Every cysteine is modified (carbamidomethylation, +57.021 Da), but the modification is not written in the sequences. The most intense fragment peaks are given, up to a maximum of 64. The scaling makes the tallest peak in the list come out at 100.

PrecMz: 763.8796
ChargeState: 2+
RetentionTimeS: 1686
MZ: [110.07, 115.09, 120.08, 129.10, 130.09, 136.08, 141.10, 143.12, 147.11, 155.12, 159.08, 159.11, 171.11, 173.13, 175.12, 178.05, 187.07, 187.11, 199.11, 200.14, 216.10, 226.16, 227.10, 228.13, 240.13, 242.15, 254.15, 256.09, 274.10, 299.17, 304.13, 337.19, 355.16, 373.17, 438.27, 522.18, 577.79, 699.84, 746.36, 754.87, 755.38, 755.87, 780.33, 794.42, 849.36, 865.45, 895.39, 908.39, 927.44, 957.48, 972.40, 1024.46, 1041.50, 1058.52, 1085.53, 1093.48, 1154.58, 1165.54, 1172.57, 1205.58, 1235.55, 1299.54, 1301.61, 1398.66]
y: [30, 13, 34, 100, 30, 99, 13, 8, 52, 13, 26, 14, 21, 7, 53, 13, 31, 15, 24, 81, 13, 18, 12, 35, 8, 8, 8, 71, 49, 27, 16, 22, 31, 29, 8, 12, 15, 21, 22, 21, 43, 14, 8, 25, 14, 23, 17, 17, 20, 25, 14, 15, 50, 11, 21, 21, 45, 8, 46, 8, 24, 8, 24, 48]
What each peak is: 175.12 = y1+ | 794.42 = y8+ | 865.45 = y9+ | 1085.53 = y11+ | 1172.57 = y12+ | 1301.61 = y13+ | 1398.66 = y14+ | 699.84 = y14++ | 226.16 = b2+ | 337.19 = b3-H2O+ | 754.87 = parent-H2O++ | 755.38 = parent-NH3++ | 256.09 = int. ESG-H2O | 274.10 = int. ESG | 120.08 = imm. F | 136.08 = imm. Y
Best candidate: KPESGYAGFGSGTLR
Estimated confidence: 0.90
Mass error: -5.1 ppm
Bonds covered: 7 of 14
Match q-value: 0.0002
Taxon: Phaeodactylum tricornutum

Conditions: Derived from Phaeodactylum tricornutum. Recorded for this sample: material: cells. Peptides were generated by digestion with trypsin. The instrument was Q Exactive Plus.